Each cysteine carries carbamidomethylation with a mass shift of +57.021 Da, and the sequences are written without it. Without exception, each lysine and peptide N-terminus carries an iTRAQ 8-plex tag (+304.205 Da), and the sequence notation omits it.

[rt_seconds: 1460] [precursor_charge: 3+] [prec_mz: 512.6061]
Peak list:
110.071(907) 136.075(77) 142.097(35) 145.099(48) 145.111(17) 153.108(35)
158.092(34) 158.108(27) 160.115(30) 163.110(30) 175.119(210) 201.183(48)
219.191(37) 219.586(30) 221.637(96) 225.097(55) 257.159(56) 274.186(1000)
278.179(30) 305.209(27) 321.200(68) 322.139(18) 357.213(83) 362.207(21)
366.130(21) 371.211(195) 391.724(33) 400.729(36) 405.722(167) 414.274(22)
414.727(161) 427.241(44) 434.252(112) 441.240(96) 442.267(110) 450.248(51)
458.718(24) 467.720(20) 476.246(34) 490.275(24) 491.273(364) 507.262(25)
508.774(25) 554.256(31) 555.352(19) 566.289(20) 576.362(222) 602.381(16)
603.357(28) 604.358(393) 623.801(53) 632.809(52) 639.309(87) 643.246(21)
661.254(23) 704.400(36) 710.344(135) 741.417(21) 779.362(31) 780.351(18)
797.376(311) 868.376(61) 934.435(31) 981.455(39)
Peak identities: 175.119 [y1], 554.256 [y4], 868.376 [y7], 981.455 [y8], 442.267 [b1], 221.637 [b1++], 555.352 [b2], 278.179 [b2++], 158.092 [y1-NH3], 414.274 [a1], 110.071 [immonium H], 136.075 [immonium Y], 305.209 [tag ion]
Rank 1: HIIAQDESYR 90%
Calculated monoisotopic mass: 1534.8047 Da; Error: -5.3 ppm; Explained intensity: 27%; Cleavages seen: 5 of 9; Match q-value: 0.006; Source protein: Spectrin beta chain (C7M84_024728, A0A423U089); Residues the ladder does not order: A4-D6, E7-Y9

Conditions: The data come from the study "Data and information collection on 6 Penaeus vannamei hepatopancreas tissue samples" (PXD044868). organism=Penaeus vannamei. Sample details: material: hepatopancreas; treatment: white spot syndrome virus infection; time: 12 h post infection. Digestion: trypsin. MS used: Q Exactive HF.